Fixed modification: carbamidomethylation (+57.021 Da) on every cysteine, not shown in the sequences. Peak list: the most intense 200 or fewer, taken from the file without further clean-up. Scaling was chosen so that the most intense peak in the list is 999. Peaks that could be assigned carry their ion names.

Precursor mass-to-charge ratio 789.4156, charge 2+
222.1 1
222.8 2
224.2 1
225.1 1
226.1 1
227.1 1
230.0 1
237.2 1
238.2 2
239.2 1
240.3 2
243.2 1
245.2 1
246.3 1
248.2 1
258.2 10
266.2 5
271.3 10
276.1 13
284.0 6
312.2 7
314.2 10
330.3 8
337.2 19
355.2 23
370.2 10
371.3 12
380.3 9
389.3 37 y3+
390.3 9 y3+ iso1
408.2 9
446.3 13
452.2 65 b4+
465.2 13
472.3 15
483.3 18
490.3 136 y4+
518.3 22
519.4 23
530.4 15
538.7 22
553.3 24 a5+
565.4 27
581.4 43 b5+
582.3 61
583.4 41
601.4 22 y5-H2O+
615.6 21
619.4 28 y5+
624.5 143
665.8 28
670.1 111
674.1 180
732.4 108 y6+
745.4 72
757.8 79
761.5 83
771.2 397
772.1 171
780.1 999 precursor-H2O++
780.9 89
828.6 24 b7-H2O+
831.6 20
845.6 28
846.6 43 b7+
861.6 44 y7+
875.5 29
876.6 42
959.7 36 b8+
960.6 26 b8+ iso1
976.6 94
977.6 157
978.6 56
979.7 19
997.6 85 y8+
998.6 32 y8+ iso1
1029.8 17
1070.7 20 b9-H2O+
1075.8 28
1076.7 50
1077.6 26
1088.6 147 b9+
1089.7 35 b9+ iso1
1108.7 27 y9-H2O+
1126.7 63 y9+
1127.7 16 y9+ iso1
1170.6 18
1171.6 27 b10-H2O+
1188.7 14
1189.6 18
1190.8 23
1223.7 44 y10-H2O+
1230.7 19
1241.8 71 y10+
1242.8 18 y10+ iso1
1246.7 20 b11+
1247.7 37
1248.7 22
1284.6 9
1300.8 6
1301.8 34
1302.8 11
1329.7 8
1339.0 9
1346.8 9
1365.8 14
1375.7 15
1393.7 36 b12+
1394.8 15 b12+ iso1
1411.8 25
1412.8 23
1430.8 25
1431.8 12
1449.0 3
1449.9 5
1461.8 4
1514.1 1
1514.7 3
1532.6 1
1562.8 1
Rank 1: VAR(+10.01)DEK(+8.01)ELETGFR(+10.01)
Match confidence: very high
Modifications: a heavy SILAC label on R3, a heavy SILAC label on K6 and a heavy SILAC label on R13
Formula: C48[13C]18H108N10[15N]10O23
Error: -2.3 ppm
Explained intensity: 46%
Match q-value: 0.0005
Order taken from the database: V1-R3

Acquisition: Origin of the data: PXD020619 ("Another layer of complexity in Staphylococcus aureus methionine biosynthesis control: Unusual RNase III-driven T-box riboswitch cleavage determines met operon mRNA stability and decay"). Taxonomy: Staphylococcus aureus subsp. aureus str. Newman. Experimental condition: strain: Newman; material: cells; medium: chemically defined medium without methionine; treatment: methionine addition after methionine deprivation; dose: 10 mM methionine. For digestion, trypsin was used. MS2 resolution: low (0.5 m/z tolerance).